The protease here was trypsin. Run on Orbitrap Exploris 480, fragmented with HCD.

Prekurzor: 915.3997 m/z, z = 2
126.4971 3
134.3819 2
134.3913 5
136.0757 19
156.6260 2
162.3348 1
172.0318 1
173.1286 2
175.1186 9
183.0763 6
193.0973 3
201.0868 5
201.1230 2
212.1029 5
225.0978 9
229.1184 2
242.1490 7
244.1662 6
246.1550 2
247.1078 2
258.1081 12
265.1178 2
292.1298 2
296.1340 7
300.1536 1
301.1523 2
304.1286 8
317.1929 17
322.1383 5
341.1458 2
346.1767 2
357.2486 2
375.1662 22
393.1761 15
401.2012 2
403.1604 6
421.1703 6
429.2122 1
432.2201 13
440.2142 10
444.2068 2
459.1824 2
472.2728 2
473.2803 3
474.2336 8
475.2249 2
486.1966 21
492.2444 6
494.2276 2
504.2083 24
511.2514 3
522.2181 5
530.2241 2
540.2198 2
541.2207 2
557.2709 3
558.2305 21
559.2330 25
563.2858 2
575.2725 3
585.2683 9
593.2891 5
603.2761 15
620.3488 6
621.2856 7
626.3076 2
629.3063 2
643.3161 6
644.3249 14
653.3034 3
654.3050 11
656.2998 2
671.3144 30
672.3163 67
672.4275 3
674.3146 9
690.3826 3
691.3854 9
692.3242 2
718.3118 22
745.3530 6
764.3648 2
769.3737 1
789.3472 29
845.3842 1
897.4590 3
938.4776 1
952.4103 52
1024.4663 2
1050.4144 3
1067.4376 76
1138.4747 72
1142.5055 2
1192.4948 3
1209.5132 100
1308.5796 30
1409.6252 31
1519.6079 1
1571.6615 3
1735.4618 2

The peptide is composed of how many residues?
It has 18 residues.

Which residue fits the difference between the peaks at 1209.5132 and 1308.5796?
The residue matching the gap of 99.0664 is valine (V), residue mass 99.0684.

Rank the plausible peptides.
* EAGYTVAAN[+0.9840]YAGNDDAAR: firm

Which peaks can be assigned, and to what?
y1 at 175.1186 | y2 at 246.1550 | y3 at 317.1929 | y4 at 432.2201 | y7 at 718.3118 | y8 at 789.3472 | y9 at 952.4103 | y10 at 1067.4376 | y11 at 1138.4747 | y12 at 1209.5132 | y13 at 1308.5796 | y14 at 1409.6252 | b2 at 201.0868 | b3 at 258.1081 | b4 at 421.1703 | b5 at 522.2181 | b6 at 621.2856 | b7 at 692.3242 | y5-NH3 at 530.2241 | y10-NH3 at 1050.4144 | y12-NH3 at 1192.4948 | b2-H2O at 183.0763 | b4-H2O at 403.1604 | b5-H2O at 504.2083 | b6-H2O at 603.2761 | b7-H2O at 674.3146 | b8-H2O at 745.3530 | a4 at 393.1761 | a5 at 494.2276 | a6 at 593.2891 | int(TV-CO) at 173.1286 | int(TV) at 201.1230 | int(VAA) at 242.1490 | int(YT-H2O) at 247.1078 | int(YT) at 265.1178 | int(AGY) at 292.1298 | int(GYT-H2O) at 304.1286 | int(GYT) at 322.1383 | immonium Y at 136.0757